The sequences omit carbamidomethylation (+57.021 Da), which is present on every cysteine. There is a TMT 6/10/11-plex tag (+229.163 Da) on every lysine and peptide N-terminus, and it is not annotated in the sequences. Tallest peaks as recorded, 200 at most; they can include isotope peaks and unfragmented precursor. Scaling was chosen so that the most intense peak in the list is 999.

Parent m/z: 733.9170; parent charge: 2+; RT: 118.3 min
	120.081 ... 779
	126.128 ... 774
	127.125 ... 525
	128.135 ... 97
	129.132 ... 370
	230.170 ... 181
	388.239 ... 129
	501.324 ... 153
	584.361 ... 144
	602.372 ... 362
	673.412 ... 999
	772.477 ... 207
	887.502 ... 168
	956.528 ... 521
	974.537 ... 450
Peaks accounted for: 388.24 -> b2, 501.32 -> b3, 602.37 -> b4, 673.41 -> b5, 772.48 -> b6, 887.50 -> b7, 974.54 -> b8, 584.36 -> b4-H2O, 956.53 -> b8-H2O, 120.08 -> imm(F), 230.17 -> cleaved tag, 126.13 -> reporter ion, 127.13 -> reporter ion, 128.14 -> reporter ion, 129.13 -> reporter ion
Sequences that fit:
1. GTLTAVDSFLTL 99%
Modified residues: only the fixed ones | Chemical formula: C64[13C]4H112N13[15N]O21 | Calculated monoisotopic mass: 1465.8231 Da | Precursor error: -2.5 ppm | Matched intensity: 100% | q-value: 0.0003 | Observed mass: 1465.819 Da | Order not shown by the fragments: G1-T2, F9-L12

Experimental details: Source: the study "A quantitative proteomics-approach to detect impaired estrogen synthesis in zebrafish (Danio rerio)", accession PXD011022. The biological material was derived from Danio rerio. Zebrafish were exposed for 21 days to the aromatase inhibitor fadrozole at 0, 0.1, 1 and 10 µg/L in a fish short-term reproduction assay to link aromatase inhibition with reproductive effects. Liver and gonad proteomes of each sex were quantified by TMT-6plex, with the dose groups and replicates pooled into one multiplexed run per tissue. Conditions of this sample: material: testis; time: 21 days exposure. For digestion, trypsin was used. Measured on Q Exactive.